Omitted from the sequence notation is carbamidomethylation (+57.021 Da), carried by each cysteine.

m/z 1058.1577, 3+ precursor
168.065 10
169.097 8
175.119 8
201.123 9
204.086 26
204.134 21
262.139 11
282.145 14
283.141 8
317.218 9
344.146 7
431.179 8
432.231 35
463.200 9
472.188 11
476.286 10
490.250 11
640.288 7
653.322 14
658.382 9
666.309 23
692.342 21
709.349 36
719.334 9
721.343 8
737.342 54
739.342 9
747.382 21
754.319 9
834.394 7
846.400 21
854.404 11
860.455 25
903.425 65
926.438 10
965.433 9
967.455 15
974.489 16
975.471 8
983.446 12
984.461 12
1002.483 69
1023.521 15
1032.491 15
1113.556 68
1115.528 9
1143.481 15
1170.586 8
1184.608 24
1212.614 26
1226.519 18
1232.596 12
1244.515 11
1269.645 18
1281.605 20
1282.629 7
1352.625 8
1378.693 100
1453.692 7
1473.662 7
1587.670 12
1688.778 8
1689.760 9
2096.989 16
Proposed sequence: SVTLHDNSECTIDDLSSQFYLSEVDIGK [0.90]
Elemental formula: C135H210N34O52S
Calculated monoisotopic mass: 3171.4554 Da
Backbone bonds with an ion: 12 of 27
Protein: E1 ubiquitin-activating enzyme (g.42566, A0A1B6EJ56)
Position in protein: 97-124
Neutral mass: 3171.451 Da
Fragment assignments: b2-H2O 169.097 | y2 204.134 | y3 317.218 | b6 653.322 | y7 747.382 | b8 854.404 | y8 860.455 | b9-H2O 965.433 | b9 983.446 | y9 1023.521 | b10 1143.481 | y10 1170.586 | b11-H2O 1226.519 | b11 1244.515 | b14 1587.670

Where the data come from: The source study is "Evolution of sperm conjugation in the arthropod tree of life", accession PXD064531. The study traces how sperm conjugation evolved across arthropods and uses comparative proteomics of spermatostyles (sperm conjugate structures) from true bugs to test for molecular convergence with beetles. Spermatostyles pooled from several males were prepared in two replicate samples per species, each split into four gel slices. The sample: organism: Cuerna striata; material: spermatostyles (pooled from several males); extract: SDS-PAGE gel slice, in-gel tryptic digest; fraction: gel slice 3. The protein sample was treated with trypsin for digestion. The spectra were recorded on Orbitrap Fusion Lumos.